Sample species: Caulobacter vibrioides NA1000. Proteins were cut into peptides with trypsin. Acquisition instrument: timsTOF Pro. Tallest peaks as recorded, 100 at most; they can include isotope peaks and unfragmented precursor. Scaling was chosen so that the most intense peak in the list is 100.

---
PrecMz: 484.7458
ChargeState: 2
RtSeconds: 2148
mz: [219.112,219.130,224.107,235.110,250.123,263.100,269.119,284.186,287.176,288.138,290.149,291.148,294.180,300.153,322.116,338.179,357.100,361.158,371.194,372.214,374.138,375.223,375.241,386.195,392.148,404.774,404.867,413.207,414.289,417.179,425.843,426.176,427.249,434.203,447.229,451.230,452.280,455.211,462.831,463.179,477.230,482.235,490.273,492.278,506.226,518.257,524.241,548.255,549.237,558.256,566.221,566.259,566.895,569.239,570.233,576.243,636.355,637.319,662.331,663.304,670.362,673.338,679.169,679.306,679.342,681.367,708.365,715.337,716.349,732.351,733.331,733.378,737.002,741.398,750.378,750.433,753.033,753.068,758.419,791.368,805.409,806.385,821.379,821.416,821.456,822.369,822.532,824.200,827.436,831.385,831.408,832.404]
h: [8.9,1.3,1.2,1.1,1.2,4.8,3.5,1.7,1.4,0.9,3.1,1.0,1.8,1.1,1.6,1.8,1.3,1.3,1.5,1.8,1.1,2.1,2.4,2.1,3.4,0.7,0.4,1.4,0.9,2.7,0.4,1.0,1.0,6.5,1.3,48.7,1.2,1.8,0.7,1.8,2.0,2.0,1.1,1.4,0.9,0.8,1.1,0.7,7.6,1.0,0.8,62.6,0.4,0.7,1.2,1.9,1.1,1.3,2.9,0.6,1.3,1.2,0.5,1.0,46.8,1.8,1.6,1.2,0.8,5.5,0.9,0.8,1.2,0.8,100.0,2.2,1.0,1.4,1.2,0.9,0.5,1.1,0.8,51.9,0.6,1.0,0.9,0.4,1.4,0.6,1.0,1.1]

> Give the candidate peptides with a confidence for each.
FAALDFER
Chance of being right: 99%

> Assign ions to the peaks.
- y6, 750.38
- y4, 566.26
- y7, 821.42
- y3, 451.23
- y5, 679.34
- b2, 219.11
- y3-NH3, 434.20
- int DFE, 392.15
- b3, 290.15
- int AALD, 371.19
- int DFE-H2O, 374.14
- b5, 518.26

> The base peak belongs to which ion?
m/z 750.378 corresponds to y6, i.e. the last 6 residues (ALDFER), charge 1+.

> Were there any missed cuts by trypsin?
There are none.